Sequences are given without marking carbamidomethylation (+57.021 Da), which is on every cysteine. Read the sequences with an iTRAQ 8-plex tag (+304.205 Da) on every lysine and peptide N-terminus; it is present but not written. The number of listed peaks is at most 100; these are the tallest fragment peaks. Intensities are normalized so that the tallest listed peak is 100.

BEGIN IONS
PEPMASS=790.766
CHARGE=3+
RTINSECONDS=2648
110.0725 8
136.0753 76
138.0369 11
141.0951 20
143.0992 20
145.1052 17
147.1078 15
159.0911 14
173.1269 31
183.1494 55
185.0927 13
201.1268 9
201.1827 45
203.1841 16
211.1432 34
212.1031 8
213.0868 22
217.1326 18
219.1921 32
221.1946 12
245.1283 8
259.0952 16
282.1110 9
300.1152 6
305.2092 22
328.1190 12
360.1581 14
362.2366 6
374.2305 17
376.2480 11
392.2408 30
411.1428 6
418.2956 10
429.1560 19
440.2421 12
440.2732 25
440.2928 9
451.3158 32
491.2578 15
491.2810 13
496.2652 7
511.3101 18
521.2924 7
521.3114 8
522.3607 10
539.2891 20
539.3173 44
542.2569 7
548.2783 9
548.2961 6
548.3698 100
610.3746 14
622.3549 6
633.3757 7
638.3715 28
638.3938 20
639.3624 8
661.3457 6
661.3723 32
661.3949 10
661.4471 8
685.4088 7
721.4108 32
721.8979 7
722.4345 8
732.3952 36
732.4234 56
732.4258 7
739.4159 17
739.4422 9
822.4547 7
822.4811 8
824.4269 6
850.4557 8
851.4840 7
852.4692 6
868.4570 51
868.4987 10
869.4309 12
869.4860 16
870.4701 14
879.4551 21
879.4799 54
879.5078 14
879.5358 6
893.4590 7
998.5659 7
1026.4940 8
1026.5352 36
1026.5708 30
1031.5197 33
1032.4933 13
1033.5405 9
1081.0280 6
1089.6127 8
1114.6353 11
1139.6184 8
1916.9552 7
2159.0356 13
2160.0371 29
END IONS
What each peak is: 300.1152 -> PDS internal, 305.2092 -> intact tag, 376.2480 -> b1+, 451.3158 -> y1+, 491.2810 -> b2+, 548.2961 -> b3+, 548.3698 -> y2+, 661.3723 -> b4+, 661.4471 -> y3+, 732.4234 -> b5+, 851.4840 -> a6+, 879.4799 -> b6+, 1026.5708 -> b7+, 1089.6127 -> y7+, 1139.6184 -> b8+
Proposed sequence: ADGIAFFIAAPDSEIPK - 99%
Modified residues: only the fixed ones
Formula: C96[13C]14H172N24[15N]2O31
Calculated mass: 2369.3092 Da
Explained intensity: 22%
Bond coverage: 12 of 16
Precursor neutral mass: 2369.276 Da
Residues whose order the peaks leave open: P11-E14

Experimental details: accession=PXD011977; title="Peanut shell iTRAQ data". Taxon: Arachis hypogaea. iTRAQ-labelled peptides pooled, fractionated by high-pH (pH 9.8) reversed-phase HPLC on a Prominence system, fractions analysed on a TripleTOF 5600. Experimental condition: run type: fraction series; material: shell; extract: high-pH reversed-phase peptide fraction; itraq channels: mixed treatment conditions. Enzyme: trypsin. Spectrometer: TripleTOF 5600.